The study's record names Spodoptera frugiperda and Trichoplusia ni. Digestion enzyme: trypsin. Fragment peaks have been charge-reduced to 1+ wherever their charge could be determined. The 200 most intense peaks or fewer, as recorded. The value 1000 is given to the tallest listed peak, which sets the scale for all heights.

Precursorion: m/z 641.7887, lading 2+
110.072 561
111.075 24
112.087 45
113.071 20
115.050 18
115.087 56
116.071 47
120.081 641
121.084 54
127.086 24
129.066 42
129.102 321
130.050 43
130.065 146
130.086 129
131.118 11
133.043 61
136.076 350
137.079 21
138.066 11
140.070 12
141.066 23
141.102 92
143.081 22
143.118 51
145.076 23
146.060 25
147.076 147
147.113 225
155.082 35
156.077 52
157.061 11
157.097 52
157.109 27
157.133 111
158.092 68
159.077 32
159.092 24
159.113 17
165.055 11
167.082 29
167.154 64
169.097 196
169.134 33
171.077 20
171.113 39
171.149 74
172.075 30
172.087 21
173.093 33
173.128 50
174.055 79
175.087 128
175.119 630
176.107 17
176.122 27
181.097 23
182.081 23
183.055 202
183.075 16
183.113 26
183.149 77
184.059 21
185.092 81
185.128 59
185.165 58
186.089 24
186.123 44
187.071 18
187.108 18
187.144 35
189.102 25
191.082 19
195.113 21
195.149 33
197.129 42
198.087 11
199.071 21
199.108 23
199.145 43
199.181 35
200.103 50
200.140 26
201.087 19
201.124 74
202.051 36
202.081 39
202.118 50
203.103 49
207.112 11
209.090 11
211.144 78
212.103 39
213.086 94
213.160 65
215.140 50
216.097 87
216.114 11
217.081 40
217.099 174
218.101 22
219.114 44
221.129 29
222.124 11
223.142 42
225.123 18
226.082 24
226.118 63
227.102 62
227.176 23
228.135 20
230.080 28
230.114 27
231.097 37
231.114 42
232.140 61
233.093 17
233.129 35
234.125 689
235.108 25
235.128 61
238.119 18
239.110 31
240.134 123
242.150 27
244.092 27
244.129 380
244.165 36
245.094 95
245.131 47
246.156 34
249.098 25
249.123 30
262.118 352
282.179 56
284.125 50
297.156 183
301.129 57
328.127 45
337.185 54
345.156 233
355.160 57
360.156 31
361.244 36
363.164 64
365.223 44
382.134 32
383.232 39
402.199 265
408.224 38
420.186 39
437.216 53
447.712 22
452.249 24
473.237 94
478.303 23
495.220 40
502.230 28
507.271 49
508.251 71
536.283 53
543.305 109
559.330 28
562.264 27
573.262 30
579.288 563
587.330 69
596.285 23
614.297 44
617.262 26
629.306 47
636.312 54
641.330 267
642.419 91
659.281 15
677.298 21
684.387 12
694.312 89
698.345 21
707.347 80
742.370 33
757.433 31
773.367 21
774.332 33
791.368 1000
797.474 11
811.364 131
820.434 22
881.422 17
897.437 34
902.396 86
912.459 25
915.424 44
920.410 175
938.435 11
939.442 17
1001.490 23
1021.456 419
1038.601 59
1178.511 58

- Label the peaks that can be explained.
  175.119 is y1, 437.216 is y3, 508.251 is y4, 579.288 is y5, 694.312 is y6, 791.368 is y7, 920.410 is y8, 1021.456 is y9, 262.118 is b2, 363.164 is b3, 157.109 is y1-H2O, 158.092 is y1-NH3, 420.186 is y3-NH3, 562.264 is y5-NH3, 902.396 is y8-H2O, 502.230 is y9-H2O 2+, 245.094 is b2-NH3, 345.156 is b3-H2O, 234.125 is a2, 115.087 is int AA-CO, 143.081 is int AA, 159.077 is int DA-CO, 185.092 is int PD-CO, 187.071 is int DA, 199.108 is int EP-CO, 203.103 is int TE-CO, 209.090 is int EP-H2O, 213.086 is int PD, 219.114 is int AF, 221.129 is int FT-CO, 227.102 is int EP, 231.097 is int TE, 231.114 is int FT-H2O, 249.123 is int FT, 284.125 is int PDA, 355.160 is int PDAA, 112.087 is imm R-NH3, 120.081 is imm F, 121.084 is imm F isotope, 176.122 is y1 isotope, 235.128 is a2 isotope

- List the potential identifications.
  #1 NFTEPDAAFDR	secure, 99%

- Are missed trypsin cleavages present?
  It has none.